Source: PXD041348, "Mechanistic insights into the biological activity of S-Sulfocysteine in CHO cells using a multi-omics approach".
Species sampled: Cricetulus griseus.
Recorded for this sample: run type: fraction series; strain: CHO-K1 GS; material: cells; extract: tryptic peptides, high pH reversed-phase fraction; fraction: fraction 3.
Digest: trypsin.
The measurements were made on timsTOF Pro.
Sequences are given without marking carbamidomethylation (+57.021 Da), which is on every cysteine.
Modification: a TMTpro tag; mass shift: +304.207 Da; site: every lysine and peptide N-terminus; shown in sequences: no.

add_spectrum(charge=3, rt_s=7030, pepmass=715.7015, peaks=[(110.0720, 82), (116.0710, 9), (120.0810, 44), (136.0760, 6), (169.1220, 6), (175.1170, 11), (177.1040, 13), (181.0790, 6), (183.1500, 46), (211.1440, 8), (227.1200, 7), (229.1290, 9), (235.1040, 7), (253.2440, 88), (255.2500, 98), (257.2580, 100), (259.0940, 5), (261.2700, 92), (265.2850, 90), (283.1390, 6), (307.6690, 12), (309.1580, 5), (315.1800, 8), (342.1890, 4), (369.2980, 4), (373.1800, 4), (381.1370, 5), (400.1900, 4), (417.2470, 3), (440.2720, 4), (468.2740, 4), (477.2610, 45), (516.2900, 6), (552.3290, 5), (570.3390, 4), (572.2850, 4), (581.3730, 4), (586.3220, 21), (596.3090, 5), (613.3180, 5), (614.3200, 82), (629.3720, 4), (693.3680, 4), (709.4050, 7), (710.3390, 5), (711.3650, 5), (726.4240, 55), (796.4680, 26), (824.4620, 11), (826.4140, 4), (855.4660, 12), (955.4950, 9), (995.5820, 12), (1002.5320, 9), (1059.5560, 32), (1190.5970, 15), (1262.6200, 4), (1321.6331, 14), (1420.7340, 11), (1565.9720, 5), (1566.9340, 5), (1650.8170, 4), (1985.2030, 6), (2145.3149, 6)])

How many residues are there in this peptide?
16 residues long.

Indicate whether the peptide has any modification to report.
No.

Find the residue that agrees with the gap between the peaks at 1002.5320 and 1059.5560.
The observed gap, 57.0240, agrees with the residue mass of glycine (G), 57.0215.

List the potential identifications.
- GDHPIMMGFEPLVNQR | high

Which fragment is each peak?
110.07,imm(H)
614.32,b3
726.42,y6
183.15,int. PI-CO
477.26,b2
120.08,imm(F)
1059.56,y9
586.32,a3
1190.60,y10
1321.63,y11
855.47,y7
824.46,b5
175.12,y1
955.50,b6
1002.53,y8
211.14,int. PI
709.41,y6-NH3
516.29,y4
711.37,b4
710.34,b10++
596.31,b3-H2O
1650.82,y14-H2O
629.37,y5
572.29,b8++
693.37,b4-H2O
400.19,y3-NH3
826.41,y14-NH3++

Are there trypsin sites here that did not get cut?
It has none.

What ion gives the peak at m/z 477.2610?
The peak at m/z 477.2610 comes from b2, that is, the first 2 residues (GD), charge 1+.